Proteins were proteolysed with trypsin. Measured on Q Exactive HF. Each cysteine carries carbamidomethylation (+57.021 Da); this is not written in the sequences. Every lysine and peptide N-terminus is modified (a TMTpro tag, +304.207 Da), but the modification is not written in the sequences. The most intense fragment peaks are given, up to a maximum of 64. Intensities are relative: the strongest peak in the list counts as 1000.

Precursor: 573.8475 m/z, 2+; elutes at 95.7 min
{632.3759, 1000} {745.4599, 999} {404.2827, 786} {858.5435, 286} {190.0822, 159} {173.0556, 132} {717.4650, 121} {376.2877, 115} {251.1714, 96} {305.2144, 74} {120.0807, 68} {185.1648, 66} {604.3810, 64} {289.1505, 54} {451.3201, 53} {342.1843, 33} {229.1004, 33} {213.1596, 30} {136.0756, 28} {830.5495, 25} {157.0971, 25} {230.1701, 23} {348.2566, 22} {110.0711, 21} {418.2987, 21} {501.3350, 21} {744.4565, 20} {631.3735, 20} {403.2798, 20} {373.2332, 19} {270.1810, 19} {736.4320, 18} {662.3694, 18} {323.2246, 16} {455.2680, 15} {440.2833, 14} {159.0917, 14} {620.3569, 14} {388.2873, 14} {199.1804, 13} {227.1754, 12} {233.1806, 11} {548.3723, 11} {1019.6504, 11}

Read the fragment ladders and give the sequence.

The precursor sits at m/z 573.8475 with charge 2+, so the neutral mass is 1145.680 Da.

The b ions, taken from the N-terminus, build up from a proton (1.007):
b1 404.2827: +403.2754 = V with the terminal +304.21
b2 501.3350: +97.0523 = P
b3 632.3759: +131.0409 = M
b4 745.4599: +113.0840 = L/I
b5 858.5435: +113.0836 = L/I
From: last b ion; to: whole peptide (MH+ - H2O); difference: 270.13 = a gap that may be N + R (this step gives no order)

Partial sequence: VPMLL<gap 270.13>. Leu and Ile weigh the same, so both are written L.

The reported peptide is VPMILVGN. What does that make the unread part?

VGN weighs 270.133, for the gap of 270.13.
Whole peptide: calculated 1145.680 Da, measured 1145.680.

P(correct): 99%
Ion assignments:
157.0971	internal VG
173.0556	y2-17
185.1648	internal LV-28
190.0822	y2
199.1804	internal IL-28
213.1596	internal LV
227.1754	internal IL
229.1004	internal PM
270.1810	internal LVG
289.1505	y3
305.2144	whole tag
342.1843	internal PMI
376.2877	a1
404.2827	b1
455.2680	internal PMIL
501.3350	b2
604.3810	a3
632.3759	b3
717.4650	a4
745.4599	b4
830.5495	a5
858.5435	b5